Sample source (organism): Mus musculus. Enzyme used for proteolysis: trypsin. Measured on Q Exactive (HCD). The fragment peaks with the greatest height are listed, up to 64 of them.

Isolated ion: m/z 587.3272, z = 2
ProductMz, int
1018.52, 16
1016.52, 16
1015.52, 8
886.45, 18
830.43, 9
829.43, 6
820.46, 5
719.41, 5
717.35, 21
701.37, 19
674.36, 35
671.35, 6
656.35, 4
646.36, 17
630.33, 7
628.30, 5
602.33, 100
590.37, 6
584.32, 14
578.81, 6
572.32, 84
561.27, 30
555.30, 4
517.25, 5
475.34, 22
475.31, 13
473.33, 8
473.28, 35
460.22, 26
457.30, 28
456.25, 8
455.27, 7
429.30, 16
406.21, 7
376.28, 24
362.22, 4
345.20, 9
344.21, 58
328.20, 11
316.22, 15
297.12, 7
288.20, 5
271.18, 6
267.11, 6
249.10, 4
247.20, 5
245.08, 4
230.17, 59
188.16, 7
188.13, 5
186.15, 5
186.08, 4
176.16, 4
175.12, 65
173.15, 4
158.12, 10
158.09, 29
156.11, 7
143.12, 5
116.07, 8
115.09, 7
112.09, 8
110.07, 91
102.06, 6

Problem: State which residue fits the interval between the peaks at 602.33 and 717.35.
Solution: The two peaks differ by 115.02; this matches asparagine (N) with deamidation, residue mass 115.03.

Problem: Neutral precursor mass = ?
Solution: That works out to 1172.640 Da: (m/z − 1.00728) × 2.

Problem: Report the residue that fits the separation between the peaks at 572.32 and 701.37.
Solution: The interval measures 129.05 and matches glutamate (E), residue mass 129.04.

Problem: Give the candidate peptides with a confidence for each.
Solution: [+229.1629]-NLN[+0.9840]EQGLR
Chance of being right: 99%

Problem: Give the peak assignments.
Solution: 602.33 [y5], 572.32 [b3], 175.12 [y1], 230.17 [intact tag], 344.21 [b1], 473.28 [y4], 158.09 [y1-NH3], 457.30 [b2], 717.35 [y6], 701.37 [b4], 886.45 [b6], 429.30 [a2], 316.22 [a1], 584.32 [y5-H2O], 328.20 [y3-NH3], 830.43 [y7], 112.09 [imm(R-NH3)], 456.25 [y4-NH3], 455.27 [y4-H2O], 102.06 [imm(E)], 829.43 [b5], 271.18 [y2-NH3], 578.81 [prec-NH3²⁺], 288.20 [y2], 245.08 [internal N[+0.9840]E], 555.30 [b3-NH3]

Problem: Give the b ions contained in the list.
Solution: b1, b2, b3, b4, b5 and b6.

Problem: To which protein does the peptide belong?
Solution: Collagen alpha-2(VI) chain (Col6a2, Q02788), residues 210 to 217.

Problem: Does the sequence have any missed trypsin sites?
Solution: None.